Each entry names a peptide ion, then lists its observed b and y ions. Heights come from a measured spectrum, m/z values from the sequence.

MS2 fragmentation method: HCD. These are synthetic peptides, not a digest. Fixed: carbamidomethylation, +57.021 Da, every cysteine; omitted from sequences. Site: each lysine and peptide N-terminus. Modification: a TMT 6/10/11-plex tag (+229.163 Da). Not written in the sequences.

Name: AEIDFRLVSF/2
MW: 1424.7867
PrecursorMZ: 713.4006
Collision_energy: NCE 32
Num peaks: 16
166.09 30 y1+
253.12 50 y2+
301.21 50 b1+
430.25 90 b2+
481.27 110 b6++
537.81 30 b7++
543.33 50 b3+
587.35 80 b8++
621.37 70 y5+
630.86 90 b9++
658.36 999 b4+
768.44 969 y6+
805.43 30 b5+
883.47 40 y7+
996.55 50 y8+
1125.59 60 y9+

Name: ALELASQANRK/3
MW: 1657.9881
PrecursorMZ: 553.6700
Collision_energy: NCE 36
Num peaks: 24
266.69 80 y2++
301.21 500 b1+
323.71 60 y3++
359.23 90 y4++
376.28 669 y1+
414.29 230 b2+
466.78 120 y6++
502.30 180 y7++
543.33 999 b3+
558.84 559 y8++
623.36 360 y9++
642.37 190 b10++
646.42 60 y3+
656.42 749 b4+
679.90 779 y10++
717.46 80 y4+
727.46 679 b5+
814.49 310 b6+
932.55 150 y6+
942.55 130 b7+
1003.58 230 y7+
1013.58 90 b8+
1116.67 80 y8+
1127.63 60 b9+

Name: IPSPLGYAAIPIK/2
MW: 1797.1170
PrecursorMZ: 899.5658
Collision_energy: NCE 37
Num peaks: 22
343.25 539 b1+
376.28 260 y1+
440.31 20 b2+
489.36 30 y2+
527.34 90 b3+
586.41 999 y3+
636.40 10 y10++
699.50 130 y4+
728.44 20 y12++
737.48 40 b5+
770.53 90 y5+
794.50 60 b6+
841.57 80 y6+
957.56 40 b7+
1004.63 30 y7+
1028.60 70 b8+
1061.66 60 y8+
1099.63 160 b9+
1212.72 110 b10+
1271.79 40 y10+
1358.82 10 y11+
1455.88 100 y12+

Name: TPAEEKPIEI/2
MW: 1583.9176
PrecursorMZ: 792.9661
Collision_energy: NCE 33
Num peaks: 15
331.22 999 b1+
471.28 70 y4+
499.31 40 b3+
557.83 400 b6++
606.36 50 b7++
627.86 100 y9++
628.35 190 b4+
662.90 280 b8++
727.42 519 b9++
757.39 130 b5+
828.54 130 y5+
1086.62 50 y7+
1114.65 40 b6+
1157.66 20 y8+
1254.71 500 y9+